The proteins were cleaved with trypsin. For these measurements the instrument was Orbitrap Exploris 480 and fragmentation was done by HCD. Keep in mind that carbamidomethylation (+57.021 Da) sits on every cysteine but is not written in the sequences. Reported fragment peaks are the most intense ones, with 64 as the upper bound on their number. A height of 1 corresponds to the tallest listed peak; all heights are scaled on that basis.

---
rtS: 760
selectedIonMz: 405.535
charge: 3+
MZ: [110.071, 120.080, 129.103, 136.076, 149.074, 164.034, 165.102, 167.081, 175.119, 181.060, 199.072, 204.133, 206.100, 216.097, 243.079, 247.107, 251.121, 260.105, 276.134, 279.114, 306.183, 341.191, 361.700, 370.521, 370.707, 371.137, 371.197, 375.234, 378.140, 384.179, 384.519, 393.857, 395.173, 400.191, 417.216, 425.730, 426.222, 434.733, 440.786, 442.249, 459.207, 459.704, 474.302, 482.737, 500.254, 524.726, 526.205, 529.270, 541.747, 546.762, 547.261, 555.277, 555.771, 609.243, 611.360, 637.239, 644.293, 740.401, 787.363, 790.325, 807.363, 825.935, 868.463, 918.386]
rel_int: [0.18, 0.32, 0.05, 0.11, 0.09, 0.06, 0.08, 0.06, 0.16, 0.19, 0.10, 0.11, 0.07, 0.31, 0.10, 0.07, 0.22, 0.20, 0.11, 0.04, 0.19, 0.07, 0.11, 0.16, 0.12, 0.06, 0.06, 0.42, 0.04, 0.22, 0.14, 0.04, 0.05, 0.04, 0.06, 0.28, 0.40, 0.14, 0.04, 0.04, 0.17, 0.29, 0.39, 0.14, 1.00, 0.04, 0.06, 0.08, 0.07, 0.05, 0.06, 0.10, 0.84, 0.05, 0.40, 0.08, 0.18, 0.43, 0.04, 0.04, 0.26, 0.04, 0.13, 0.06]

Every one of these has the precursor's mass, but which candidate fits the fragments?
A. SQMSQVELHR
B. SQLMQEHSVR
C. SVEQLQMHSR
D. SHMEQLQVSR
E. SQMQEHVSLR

E fits best.

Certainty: 99%
Peak annotations:
| m/z | ion |
|---|---|
| 110.071 | Imm-H |
| 175.119 | y1 |
| 199.072 | b2-NH3 |
| 216.097 | b2 |
| 260.105 | internal QM |
| 306.183 | y5 2+ |
| 361.700 | y6-H2O 2+ |
| 370.707 | y6 2+ |
| 375.234 | y3 |
| 425.730 | y7-H2O 2+ |
| 426.222 | y7-NH3 2+ |
| 434.733 | y7 2+ |
| 474.302 | y4 |
| 500.254 | y8 2+ |
| 526.205 | internal MQEH |
| 555.277 | y9-H2O 2+ |
| 555.771 | y9-NH3 2+ |
| 611.360 | y5 |
| 740.401 | y6 |
| 868.463 | y7 |